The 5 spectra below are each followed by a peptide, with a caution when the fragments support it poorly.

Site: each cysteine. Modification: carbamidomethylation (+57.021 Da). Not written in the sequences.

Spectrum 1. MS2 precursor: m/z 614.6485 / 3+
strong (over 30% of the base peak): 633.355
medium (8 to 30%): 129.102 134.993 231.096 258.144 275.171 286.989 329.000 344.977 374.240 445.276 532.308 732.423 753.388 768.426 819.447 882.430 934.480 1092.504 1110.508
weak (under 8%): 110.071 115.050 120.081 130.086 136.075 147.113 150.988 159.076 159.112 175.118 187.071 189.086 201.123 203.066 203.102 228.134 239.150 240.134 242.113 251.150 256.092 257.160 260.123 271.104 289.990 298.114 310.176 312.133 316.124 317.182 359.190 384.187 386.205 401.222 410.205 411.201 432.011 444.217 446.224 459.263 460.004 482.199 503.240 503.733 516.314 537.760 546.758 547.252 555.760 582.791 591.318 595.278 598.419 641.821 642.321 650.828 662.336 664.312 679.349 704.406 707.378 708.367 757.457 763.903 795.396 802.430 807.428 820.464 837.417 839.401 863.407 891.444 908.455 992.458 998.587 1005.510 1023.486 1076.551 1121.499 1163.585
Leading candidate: GGNSILHSAADSVTSAVQK (very high, 99%)
Formula: C76H128N24O29; Precursor mass error: -2.3 ppm; Backbone bonds with an ion: 17 of 18; Observed mass: 1840.924 Da
Peak identities:
  633.36 y6+
  532.31 y5+
  275.17 y2+
  258.14 y2-NH3+
  1092.50 b12-H2O+
  1110.51 b12+
  732.42 y7+
  445.28 y4+
  819.45 y8+
  374.24 y3+
  934.48 y9+
  129.10 y1-H2O+
  1023.49 b11+
  257.16 y2-H2O+
  147.11 y1+
  837.42 b9+
  316.12 b4+
  555.76 b12++
  908.46 b10+
  650.83 y13++
  251.15 internal LH
  679.35 b7+
  110.07 imm. H
  359.19 internal VTSA
  547.25 b12-NH3++
  546.76 b12-H2O++
  242.11 internal TSA-H2O
  317.18 y6++
  298.11 b4-H2O+
  201.12 internal SI
  642.32 y13-NH3++
  115.05 b2+
  260.12 internal TSA
  411.20 b5-H2O+
  802.43 y8-NH3+
  763.90 y15++
  401.22 y8-H2O++
  159.08 internal SA
  1163.59 y12+
  410.21 b9-H2O++
  503.73 b11-NH3++
  203.07 internal DS
  641.82 y13-H2O++
  228.13 internal VQ
  446.22 b10-NH3++
  839.40 b18-H2O++
  187.07 internal AD
  130.09 y1-NH3+
  707.38 y14++
  807.43 y16++
  503.24 b11-H2O++
  1076.55 y11+
  1005.51 y10+
  189.09 internal TS
  386.21 internal SAVQ

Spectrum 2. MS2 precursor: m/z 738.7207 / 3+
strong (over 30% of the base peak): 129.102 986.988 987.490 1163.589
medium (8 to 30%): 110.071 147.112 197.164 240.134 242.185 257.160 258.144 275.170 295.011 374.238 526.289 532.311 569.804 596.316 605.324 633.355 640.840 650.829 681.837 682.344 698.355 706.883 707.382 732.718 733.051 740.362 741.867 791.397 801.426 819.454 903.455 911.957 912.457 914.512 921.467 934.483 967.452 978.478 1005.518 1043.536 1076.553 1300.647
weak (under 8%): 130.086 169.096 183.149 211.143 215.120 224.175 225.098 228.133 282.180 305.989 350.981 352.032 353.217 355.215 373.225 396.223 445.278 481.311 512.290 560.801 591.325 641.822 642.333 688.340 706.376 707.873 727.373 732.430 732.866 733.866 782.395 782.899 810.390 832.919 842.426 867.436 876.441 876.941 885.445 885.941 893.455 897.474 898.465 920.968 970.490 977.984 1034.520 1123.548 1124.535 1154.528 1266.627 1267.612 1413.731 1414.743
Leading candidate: KIMGGNSILHSAADSVTSAVQK (very high, 99%)
Formula: C93H160N28O32S; Precursor mass error: -3.2 ppm; Backbone bonds with an ion: 18 of 21; Observed mass: 2213.140 Da
Peak identities:
  129.10 y1-H2O+
  987.49 y20++ 13C
  986.99 y20++
  1163.59 y12+
  733.05 parent-NH3+++
  110.07 imm. H
  921.47 y19++
  914.51 b9+
  258.14 y2-NH3+
  526.29 b10++
  1043.54 y21++
  633.36 y6+
  275.17 y2+
  1005.52 y10+
  698.36 b14++
  1076.55 y11+
  912.46 b19-NH3++
  819.45 y8+
  934.48 y9+
  569.80 b11++
  650.83 y13++
  732.72 parent-H2O+++
  1300.65 y13+
  374.24 y3+
  257.16 y2-H2O+
  605.32 b12++
  978.48 y20-NH3++
  147.11 y1+
  801.43 b8+
  242.19 b2+
  596.32 b12-H2O++
  741.87 b15++
  532.31 y5+
  640.84 b13++
  791.40 b16++
  911.96 b19-H2O++
  876.94 b18-H2O++ 13C
  782.90 b16-NH3++
  445.28 y4+
  782.40 b16-H2O++
  970.49 b20++
  920.97 b19++
  130.09 y1-NH3+
  1034.52 b21++
  876.44 b18-H2O++
  732.43 y7+
  560.80 b11-H2O++
  1414.74 y14+ 13C
  641.82 y13-H2O++
  1413.73 y14+
  224.18 b2-H2O+
  885.94 b18++ 13C
  732.87 b15-H2O++
  977.98 y20-H2O++
  688.34 b7+
  228.13 internal VQ
  355.22 b3-H2O+
  373.23 b3+
  885.45 b18++
  832.92 b17-H2O++
  225.10 internal HS

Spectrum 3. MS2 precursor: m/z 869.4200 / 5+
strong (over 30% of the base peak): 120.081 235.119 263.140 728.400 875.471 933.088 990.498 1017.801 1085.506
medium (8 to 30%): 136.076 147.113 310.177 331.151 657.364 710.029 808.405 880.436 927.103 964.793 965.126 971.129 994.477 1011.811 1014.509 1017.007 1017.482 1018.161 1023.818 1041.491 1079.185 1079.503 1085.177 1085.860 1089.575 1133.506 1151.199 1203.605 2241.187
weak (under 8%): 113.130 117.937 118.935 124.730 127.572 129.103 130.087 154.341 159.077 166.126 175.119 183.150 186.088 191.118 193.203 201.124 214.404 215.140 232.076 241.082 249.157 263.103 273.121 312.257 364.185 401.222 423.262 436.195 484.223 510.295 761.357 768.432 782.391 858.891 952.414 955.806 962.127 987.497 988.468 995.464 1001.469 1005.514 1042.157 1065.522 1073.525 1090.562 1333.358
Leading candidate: HPNSPLDEENLTQENQDRGTHVDLGLASANVDFAFSLYK as its M+1 isotope (high, 90%)
Formula: C188H285N53O66; Backbone bonds with an ion: 16 of 38; Observed mass: 4342.064 Da (M+1 peak)
Peak identities:
  990.50 y8+
  728.40 y6+
  875.47 y7+
  120.08 imm. F
  933.09 b25+++
  1085.51 b30+++ 13C
  235.12 b2+
  657.36 y5+
  994.48 b27+++
  1203.61 y10+
  310.18 y2+
  136.08 imm. Y
  1133.51 b10+
  1089.58 y9+
  1085.18 b30+++
  331.15 b3-H2O+
  147.11 y1+
  436.20 b4+
  510.30 y4+
  129.10 y1-H2O+
  423.26 y3+
  364.19 internal SLY
  761.36 b7+
  130.09 y1-NH3+
  263.10 internal DF
  201.12 internal SL
  273.12 internal SAN
  159.08 internal GT
  215.14 internal LT
  186.09 internal AN

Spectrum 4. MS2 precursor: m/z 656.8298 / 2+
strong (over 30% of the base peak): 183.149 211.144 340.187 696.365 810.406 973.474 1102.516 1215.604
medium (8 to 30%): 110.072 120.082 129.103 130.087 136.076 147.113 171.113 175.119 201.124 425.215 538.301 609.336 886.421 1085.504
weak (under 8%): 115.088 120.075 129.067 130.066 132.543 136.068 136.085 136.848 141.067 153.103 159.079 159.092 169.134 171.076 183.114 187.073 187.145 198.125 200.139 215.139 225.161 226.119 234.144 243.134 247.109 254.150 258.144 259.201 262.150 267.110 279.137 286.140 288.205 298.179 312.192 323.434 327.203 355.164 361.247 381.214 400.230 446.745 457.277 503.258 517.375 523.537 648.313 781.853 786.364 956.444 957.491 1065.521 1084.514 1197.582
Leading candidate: PLEYNSALYSR (very high, 99%)
Formula: C59H89N15O19; Precursor mass error: -0.7 ppm; Backbone bonds with an ion: 10 of 10; Observed mass: 1311.645 Da
Peak identities:
  1102.52 y9+
  183.15 a2+
  973.47 y8+
  211.14 b2+
  810.41 y7+
  1215.60 y10+
  696.37 y6+
  340.19 b3+
  175.12 y1+
  136.08 imm. Y
  425.22 y3+
  538.30 y4+
  609.34 y5+
  1085.50 y9-NH3+
  215.14 internal LE-CO
  243.13 internal LE
  956.44 y8-NH3+
  1084.51 y9-H2O+
  262.15 y2+
  312.19 a3+
  1197.58 y10-H2O+
  648.31 parent-NH3++

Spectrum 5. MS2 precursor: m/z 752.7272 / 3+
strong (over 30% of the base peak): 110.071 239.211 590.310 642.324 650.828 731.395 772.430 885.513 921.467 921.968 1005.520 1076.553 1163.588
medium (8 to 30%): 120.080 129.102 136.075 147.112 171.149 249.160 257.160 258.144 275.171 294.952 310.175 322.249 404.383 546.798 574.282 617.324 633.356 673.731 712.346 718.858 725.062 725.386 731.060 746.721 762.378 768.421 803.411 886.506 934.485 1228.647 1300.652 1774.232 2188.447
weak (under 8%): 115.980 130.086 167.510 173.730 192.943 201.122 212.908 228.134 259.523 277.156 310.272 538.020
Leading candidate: [Acetyl]-KIMGGNSILHSAADSVTSAVQK (moderate, 65%) / K[Acetyl]IMGGNSILHSAADSVTSAVQK (very low, 20%)
Observed mass: 2255.160 Da
Peak identities for the first candidate:
  921.97 y19++ 13C
  1163.59 y12+
  110.07 imm. H
  921.47 y19++
  650.83 y13++
  1076.55 y11+
  1005.52 y10+
  746.72 parent-H2O+++
  275.17 y2+
  617.32 b12-H2O++
  803.41 b16-H2O++
  633.36 y6+
  934.49 y9+
  1300.65 y13+
  147.11 y1+
  129.10 y1-H2O+
  257.16 y2-H2O+
  258.14 y2-NH3+
  712.35 b7-H2O+
  130.09 y1-NH3+

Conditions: Sample from Homo sapiens. Fragmentation was done with HCD.